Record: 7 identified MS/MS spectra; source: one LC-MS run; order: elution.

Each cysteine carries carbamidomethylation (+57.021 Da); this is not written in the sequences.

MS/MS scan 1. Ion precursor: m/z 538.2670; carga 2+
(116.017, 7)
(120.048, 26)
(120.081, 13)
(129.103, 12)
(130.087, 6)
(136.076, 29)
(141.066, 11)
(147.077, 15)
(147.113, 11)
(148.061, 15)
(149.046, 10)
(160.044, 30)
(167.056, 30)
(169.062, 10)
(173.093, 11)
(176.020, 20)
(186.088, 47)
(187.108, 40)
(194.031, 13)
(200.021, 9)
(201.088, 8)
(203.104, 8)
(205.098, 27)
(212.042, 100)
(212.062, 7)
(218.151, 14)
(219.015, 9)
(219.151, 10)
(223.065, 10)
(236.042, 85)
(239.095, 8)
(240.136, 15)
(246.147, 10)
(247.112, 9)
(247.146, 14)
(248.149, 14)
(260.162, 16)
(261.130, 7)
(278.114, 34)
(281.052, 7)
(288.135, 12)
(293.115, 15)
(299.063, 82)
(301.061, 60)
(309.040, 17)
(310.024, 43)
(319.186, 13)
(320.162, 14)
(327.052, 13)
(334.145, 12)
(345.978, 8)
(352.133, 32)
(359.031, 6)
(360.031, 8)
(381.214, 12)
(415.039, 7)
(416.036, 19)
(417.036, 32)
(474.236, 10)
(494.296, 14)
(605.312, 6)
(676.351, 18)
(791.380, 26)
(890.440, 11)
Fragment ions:
m/z 147.11: y_1+ +K
m/z 605.31: y_5+
m/z 676.35: y_6+ +A
m/z 791.38: y_7+ +D
m/z 890.44: y_8+ +V
m/z 186.09: b_2+ +AN
m/z 129.10: y_1-H2O+
m/z 130.09: y_1-NH3+
m/z 169.06: b_2-NH3+
Candidates, best first:
#1 ANVDATEVEK - high, 90%
Explained intensity: 12% | Protein match: DUF647 domain-containing protein (AXG93_625s1260, A0A176VFG0)

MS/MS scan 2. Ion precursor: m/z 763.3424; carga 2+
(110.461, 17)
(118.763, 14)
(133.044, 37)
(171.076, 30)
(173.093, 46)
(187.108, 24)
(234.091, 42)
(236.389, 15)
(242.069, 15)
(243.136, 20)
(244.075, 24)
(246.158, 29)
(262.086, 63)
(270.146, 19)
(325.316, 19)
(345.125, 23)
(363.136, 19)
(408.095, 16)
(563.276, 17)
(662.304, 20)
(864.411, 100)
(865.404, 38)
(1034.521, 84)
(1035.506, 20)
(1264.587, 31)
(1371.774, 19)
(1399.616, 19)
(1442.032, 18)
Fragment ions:
m/z 246.16: y_2+ +AR
m/z 662.30: y_6+
m/z 864.41: y_8+ +TT
m/z 1034.52: y_10+ +GL
m/z 1264.59: y_12+ +TE
m/z 262.09: b_2+ +CT
m/z 363.14: b_3+ +T
m/z 244.08: b_2-H2O+
m/z 345.13: b_3-H2O+
m/z 133.04: a_1+
m/z 234.09: a_2+
Candidates, best first:
#1 CTTEGLTTTEGEAR - high, 90%
Explained intensity: 56%

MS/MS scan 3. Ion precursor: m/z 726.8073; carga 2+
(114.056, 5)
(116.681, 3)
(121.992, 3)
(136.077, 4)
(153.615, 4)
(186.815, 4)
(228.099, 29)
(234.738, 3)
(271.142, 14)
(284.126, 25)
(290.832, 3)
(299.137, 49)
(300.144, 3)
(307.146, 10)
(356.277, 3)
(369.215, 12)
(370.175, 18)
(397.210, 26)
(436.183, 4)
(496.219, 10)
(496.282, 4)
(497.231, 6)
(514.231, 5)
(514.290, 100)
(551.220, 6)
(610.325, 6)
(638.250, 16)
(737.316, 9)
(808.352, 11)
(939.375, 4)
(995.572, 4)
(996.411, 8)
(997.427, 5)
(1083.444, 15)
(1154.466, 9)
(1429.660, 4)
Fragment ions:
m/z 307.15: y_2+ +CK
m/z 436.18: y_3+ +E
m/z 551.22: y_4+ +D
m/z 638.25: y_5+ +S
m/z 737.32: y_6+ +V
m/z 808.35: y_7+ +A
m/z 939.38: y_8+ +M
m/z 996.41: y_9+ +G
m/z 1083.44: y_10+ +S
m/z 1154.47: y_11+ +A
m/z 114.06: b_1+ +[Acetyl]-A
m/z 228.10: b_2+ +N
m/z 299.14: b_3+ +A
m/z 370.18: b_4+ +A
m/z 514.23: b_6+ +SG
m/z 496.22: b_6-H2O+
m/z 271.14: a_3+
Candidates, best first:
#1 [Acetyl]-ANAASGMAVSDECK - very high, 99%
Explained intensity: 50% | Protein match: ADF-H domain-containing protein (AXG93_2727s1120, A0A176VEX0)

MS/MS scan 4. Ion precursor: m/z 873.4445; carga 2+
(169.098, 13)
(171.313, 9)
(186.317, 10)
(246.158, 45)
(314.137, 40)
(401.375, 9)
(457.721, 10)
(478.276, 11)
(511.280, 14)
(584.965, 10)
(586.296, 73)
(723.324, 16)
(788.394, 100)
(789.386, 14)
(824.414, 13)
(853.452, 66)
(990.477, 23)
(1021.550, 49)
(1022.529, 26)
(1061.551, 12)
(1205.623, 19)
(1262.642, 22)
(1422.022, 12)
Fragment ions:
m/z 246.16: y_2+ +AR
m/z 586.30: y_6+
m/z 853.45: y_9+ +PAV
m/z 1021.55: y_11+ +PA
m/z 511.28: y_11++
m/z 1205.62: y_13+ +PS
m/z 1262.64: y_14+ +G
m/z 788.39: y_17++ +PTD
m/z 990.48: b_11+
m/z 169.10: int. AP
m/z 314.14: int. PTD
Candidates, best first:
#1 VAPTDGPSPAPAVPGADAR - high, 90%
Explained intensity: 75% | Protein match: Ribonuclease (AXG93_1027s1120, A0A176W327)

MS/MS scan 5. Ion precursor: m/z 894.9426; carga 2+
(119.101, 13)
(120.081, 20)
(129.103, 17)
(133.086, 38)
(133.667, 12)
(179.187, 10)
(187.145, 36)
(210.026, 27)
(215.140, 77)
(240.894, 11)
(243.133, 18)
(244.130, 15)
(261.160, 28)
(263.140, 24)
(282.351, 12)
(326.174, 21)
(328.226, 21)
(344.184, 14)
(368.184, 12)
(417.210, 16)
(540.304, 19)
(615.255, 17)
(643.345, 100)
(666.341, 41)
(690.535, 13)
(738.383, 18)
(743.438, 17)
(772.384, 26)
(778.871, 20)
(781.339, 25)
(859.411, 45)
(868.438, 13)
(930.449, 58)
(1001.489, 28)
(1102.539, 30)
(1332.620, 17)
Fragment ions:
m/z 643.35: y_7+
m/z 772.38: y_8+ +E
m/z 859.41: y_9+ +S
m/z 930.45: y_10+ +A
m/z 1001.49: y_11+ +A
m/z 1102.54: y_12+ +T
m/z 1332.62: y_14+ +TE
m/z 215.14: b_2+ +TL
m/z 328.23: b_3+ +L
m/z 129.10: y_1-H2O+
m/z 778.87: y_16-H2O++
m/z 540.30: b_5-H2O+
m/z 187.15: a_2+
m/z 243.13: int. LE
m/z 244.13: int. TAA
m/z 326.17: int. LET-H2O
m/z 344.18: int. LET
Candidates, best first:
#1 TLLETETAASEPGAAEAK - high, 90%
Explained intensity: 60%

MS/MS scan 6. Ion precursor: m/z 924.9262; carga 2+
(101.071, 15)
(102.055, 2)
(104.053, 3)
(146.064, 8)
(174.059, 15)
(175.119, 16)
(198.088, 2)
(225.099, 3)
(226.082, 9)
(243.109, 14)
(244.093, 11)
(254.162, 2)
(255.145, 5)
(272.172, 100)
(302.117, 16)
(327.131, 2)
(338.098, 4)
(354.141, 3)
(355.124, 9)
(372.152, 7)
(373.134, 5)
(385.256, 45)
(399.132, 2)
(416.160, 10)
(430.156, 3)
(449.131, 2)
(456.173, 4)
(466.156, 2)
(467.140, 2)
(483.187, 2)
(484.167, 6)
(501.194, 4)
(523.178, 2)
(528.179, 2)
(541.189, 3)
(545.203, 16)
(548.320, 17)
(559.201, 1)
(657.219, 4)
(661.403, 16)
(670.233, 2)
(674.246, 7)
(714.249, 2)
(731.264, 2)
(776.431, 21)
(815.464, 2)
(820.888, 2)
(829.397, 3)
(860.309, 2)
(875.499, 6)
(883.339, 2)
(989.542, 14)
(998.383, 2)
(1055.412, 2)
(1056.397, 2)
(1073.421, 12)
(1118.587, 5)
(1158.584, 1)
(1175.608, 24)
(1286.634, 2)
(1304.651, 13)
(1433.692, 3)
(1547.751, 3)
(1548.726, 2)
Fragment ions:
m/z 175.12: y_1+ +R
m/z 272.17: y_2+ +P
m/z 385.26: y_3+ +I
m/z 548.32: y_4+ +Y
m/z 661.40: y_5+ +L
m/z 776.43: y_6+ +D
m/z 875.50: y_7+ +V
m/z 989.54: y_8+ +N
m/z 1118.59: y_9+ +E
m/z 1175.61: y_10+ +G
m/z 1304.65: y_11+ +E
m/z 1433.69: y_12+ +E
m/z 174.06: b_1+ +[Acetyl]-M
m/z 302.12: b_2+ +Q
m/z 416.16: b_3+ +N
m/z 545.20: b_4+ +E
m/z 674.25: b_5+ +E
m/z 731.26: b_6+ +G
m/z 860.31: b_7+ +E
m/z 1073.42: b_9+ +NV
m/z 254.16: y_2-H2O+
m/z 255.15: y_2-NH3+
m/z 1158.58: y_10-NH3+
m/z 1286.63: y_11-H2O+
m/z 829.40: y_14-H2O++
m/z 399.13: b_3-NH3+
m/z 528.18: b_4-NH3+
m/z 657.22: b_5-NH3+
m/z 1055.41: b_9-H2O+
m/z 1056.40: b_9-NH3+
m/z 146.06: a_1+
m/z 226.08: int. NE-H2O
m/z 243.11: int. QN
m/z 244.09: int. NE
m/z 354.14: int. QNE-H2O
m/z 355.12: int. NEE-H2O
m/z 372.15: int. QNE
m/z 373.13: int. NEE
m/z 430.16: int. NEEG
m/z 501.19: int. QNEE
m/z 101.07: imm. Q
m/z 102.06: imm. E
m/z 104.05: imm. M
Candidates, best first:
#1 [Acetyl]-MQNEEGENVDLYIPR - very high, 99%
Explained intensity: 91%

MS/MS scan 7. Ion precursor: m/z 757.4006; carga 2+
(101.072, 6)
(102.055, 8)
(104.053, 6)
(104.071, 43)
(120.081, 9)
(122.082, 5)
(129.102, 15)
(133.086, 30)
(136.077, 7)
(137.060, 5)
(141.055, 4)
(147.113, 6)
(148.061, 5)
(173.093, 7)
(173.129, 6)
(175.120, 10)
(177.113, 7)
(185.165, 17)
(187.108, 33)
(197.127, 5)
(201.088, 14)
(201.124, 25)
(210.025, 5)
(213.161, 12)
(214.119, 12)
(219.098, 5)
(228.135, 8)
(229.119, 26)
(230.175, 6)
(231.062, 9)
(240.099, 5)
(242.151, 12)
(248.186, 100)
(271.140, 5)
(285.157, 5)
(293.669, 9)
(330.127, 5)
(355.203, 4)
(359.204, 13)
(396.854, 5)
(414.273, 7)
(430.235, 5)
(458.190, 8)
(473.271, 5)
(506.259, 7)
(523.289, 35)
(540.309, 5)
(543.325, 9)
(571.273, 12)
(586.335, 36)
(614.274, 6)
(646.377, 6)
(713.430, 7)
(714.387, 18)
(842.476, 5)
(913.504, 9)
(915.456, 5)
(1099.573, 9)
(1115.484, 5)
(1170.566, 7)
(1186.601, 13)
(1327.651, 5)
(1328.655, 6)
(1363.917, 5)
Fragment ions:
m/z 175.12: y_1+ +R
m/z 359.20: y_3+ +SP
m/z 543.33: y_5+ +AI
m/z 713.43: y_7+ +AV
m/z 842.48: y_8+ +E
m/z 913.50: y_9+ +A
m/z 1099.57: y_11+ +GE
m/z 1186.60: y_12+ +S
m/z 229.12: b_2+ +DL
m/z 201.12: a_2+
m/z 102.06: imm. E
Candidates, best first:
#1 DLVSGEAEAVAISPR - very high, 99%
Explained intensity: 18% | Protein match: Uncharacterized protein (AXG93_815s1620, A0A176W0C1)

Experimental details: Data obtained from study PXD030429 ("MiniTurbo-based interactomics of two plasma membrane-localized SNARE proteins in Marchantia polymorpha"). The sample derives from Marchantia polymorpha. Protease used: trypsin. Recorded with HCD fragmentation (instrument: Q Exactive).